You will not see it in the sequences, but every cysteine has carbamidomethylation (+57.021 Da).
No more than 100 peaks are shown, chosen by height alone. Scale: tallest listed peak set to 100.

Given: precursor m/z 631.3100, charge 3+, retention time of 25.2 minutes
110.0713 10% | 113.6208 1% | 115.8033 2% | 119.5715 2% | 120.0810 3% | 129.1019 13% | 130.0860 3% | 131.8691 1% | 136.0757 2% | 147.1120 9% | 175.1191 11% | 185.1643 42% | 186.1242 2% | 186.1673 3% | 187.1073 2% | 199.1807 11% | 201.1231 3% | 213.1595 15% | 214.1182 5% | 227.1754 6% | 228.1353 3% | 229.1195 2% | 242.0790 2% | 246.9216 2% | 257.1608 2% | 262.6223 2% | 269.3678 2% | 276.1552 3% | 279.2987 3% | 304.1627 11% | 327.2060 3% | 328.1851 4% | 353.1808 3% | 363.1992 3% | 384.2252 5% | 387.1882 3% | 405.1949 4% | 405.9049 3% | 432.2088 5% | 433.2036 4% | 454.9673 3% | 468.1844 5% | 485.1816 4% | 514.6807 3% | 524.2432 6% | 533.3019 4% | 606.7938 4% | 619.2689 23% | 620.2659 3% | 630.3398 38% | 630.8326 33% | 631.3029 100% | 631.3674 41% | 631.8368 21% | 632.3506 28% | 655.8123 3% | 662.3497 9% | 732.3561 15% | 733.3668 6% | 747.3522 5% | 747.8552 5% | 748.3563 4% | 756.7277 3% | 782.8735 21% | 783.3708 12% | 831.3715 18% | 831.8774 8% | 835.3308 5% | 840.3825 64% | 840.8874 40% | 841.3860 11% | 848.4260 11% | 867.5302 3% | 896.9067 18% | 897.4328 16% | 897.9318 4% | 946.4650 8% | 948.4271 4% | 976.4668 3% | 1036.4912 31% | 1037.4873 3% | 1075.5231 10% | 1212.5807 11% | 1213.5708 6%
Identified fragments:
- immonium H, 110.07
- y1, 175.12
- a2, 185.16
- a2 M+1, 186.17
- internal-LI-CO, 199.18
- internal-LD-CO, 201.12
- b2, 213.16
- internal-LI, 227.18
- internal-LD, 229.12
- y2, 304.16
- b3, 328.19
- internal-LDAS, 387.19
- y3, 433.20
- b10²⁺, 524.24
- y10²⁺, 606.79
- y5, 619.27
- y6, 732.36
- y13²⁺, 747.35
- y13²⁺ M+1, 747.86
- y13²⁺ M+2, 748.36
- y14²⁺, 782.87
- y14²⁺ M+1, 783.37
- y15-H2O²⁺, 831.37
- y15-H2O²⁺ M+1, 831.88
- y15²⁺, 840.38
- y15²⁺ M+1, 840.89
- y15²⁺ M+2, 841.39
- precursor²⁺, 946.47
- y9, 1075.52
- y10, 1212.58
Sequence: VLDASGHHETLIGEEQ[+0.9840]R
Confidence: 99%
Mods: deamidation on Q16 | Error: +0.5 ppm | Intensity explained: 44% | Bonds covered: 11 of 16 | Protein: KICSTOR complex protein ITFG2 (ITFG2, Q969R8) | Species: Homo sapiens | Measured neutral mass: 1890.908 Da

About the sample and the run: Organism: Homo sapiens. Digestion: trypsin. For these spectra the fragmentation method was HCD.